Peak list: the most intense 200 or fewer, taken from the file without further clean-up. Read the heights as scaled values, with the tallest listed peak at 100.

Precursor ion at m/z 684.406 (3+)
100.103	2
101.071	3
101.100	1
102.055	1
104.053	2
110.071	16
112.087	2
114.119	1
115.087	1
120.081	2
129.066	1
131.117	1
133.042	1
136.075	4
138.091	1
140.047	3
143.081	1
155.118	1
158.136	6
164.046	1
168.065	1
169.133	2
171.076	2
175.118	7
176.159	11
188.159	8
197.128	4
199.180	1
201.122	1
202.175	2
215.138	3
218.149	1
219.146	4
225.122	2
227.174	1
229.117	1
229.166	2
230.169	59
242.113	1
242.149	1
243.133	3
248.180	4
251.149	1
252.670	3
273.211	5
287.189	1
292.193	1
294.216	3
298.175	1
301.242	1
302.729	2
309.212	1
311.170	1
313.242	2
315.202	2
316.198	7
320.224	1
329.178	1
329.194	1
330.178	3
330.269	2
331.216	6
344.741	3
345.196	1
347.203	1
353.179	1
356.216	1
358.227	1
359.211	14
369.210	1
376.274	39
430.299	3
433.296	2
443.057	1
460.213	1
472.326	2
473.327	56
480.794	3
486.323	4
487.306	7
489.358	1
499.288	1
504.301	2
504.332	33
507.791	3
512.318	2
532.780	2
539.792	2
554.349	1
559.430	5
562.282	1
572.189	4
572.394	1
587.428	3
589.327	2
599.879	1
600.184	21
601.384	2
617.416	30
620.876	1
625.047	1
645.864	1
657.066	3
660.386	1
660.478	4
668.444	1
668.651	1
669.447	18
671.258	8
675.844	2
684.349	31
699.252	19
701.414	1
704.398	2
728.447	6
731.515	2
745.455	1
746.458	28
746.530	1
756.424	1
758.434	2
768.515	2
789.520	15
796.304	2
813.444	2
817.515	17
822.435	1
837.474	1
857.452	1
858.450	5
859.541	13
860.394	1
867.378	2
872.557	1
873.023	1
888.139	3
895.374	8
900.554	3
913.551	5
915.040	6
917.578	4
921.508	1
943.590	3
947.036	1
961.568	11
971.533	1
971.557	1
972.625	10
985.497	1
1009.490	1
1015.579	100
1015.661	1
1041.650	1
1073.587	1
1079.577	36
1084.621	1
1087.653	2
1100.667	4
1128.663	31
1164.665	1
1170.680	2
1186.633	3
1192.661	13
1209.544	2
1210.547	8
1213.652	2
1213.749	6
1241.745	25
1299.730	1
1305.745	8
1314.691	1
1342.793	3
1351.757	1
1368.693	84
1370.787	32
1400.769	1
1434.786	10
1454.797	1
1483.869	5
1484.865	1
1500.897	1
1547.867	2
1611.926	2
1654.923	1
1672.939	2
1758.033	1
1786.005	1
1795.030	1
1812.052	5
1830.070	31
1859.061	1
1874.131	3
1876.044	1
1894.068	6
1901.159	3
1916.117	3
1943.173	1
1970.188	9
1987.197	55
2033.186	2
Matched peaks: 376.274 y1 +K(tmt), 504.332 y2 +Q, 252.670 y2^2, 617.416 y3 +L, 309.212 y3^2, 746.458 y4 +E, 859.541 y5 +L, 972.625 y6 +L, 1087.653 y7 +D, 587.428 b1 +(tmt)-K(tmt), 294.216 b1^2, 344.741 b2^2 +T, 817.515 b3 +E, 1079.577 b5 +M(ox)D, 1192.661 b6 +L, 1305.745 b7 +L, 1434.786 b8 +E, 1547.867 b9 +L, 486.323 y2-18, 487.306 y2-17, 728.447 y4-18, 1299.730 y9-64, 1400.769 y10-64, 900.554 b4-64, 1015.579 b5-64, 1128.663 b6-64, 1241.745 b7-64, 1370.787 b8-64, 1483.869 b9-64, 1611.926 b10-64, 559.430 a1, 660.478 a2, 789.520 a3, 1164.665 a6, 356.216 internal-LLE, 101.071 immonium Q, 102.055 immonium E, 104.053 immonium M, 230.169 intact tag, 1484.865 b9-64 isotope
Sequences that fit:
1) (tmt)-K(tmt)TEM(ox)DLLELQK(tmt) (99%)
Elemental formula: C82[13C]12H162N17[15N]3O27S | Cleavages seen: 10 of 10 | Species: Nematostella vectensis | Precursor neutral mass: 2050.196 Da

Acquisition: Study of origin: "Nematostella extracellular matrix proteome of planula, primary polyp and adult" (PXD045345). Material from Nematostella vectensis was analysed. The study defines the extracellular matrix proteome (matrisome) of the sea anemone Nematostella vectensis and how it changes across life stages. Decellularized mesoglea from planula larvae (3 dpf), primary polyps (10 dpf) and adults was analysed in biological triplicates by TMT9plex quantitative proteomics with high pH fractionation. Experimental condition: material: decellularized mesoglea (extracellular matrix). The peptides come from proteins digested with trypsin. Acquisition was done on Q Exactive.